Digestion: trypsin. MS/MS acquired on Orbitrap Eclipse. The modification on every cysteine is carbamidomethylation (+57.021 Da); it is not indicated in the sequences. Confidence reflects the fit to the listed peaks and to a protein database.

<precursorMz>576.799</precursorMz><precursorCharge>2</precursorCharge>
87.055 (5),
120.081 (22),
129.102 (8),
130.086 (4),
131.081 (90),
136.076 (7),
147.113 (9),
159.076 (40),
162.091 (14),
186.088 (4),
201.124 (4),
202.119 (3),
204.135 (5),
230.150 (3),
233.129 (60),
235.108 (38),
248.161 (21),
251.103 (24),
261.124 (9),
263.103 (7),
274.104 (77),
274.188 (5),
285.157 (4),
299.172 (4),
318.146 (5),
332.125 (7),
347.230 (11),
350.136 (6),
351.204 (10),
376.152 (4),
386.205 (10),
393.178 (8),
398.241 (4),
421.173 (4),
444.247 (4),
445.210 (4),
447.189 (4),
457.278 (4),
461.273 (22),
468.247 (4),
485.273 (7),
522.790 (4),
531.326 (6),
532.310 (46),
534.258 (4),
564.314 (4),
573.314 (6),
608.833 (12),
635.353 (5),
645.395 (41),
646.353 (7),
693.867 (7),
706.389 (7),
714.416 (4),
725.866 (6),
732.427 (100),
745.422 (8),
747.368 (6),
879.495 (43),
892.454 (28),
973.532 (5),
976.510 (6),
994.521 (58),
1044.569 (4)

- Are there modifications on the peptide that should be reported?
  No, nothing to report.

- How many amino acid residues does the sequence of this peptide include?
  11 residues in total.

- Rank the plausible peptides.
  SADFSLANVTK
Confidence: firm

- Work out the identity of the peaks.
  87.055  imm(N)
120.081  imm(F)
129.102  y1-H2O
130.086  y1-NH3
131.081  a2
147.113  y1
159.076  b2
186.088  internal AN
201.124  internal SL
230.150  y2-H2O
235.108  internal FS
248.161  y2
263.103  internal DF
274.104  b3
285.157  internal ANV
299.172  internal LAN
332.125  internal DFS-H2O
347.230  y3
350.136  internal DFS
386.205  internal SLAN
393.178  a4
398.241  internal LANV
421.173  b4
444.247  y4-NH3
461.273  y4
532.310  y5
645.395  y6
714.416  y7-H2O
732.427  y7
879.495  y8
976.510  y9-H2O
994.521  y9
Further peaks fit a co-eluting peptide: DYSM[Oxidation]ATADIVDKEVR, 3+, precursor 576.94. Ions: y2 274.188, y4 531.326, y5 646.353, y6 745.422, y8 973.532, y9 1044.569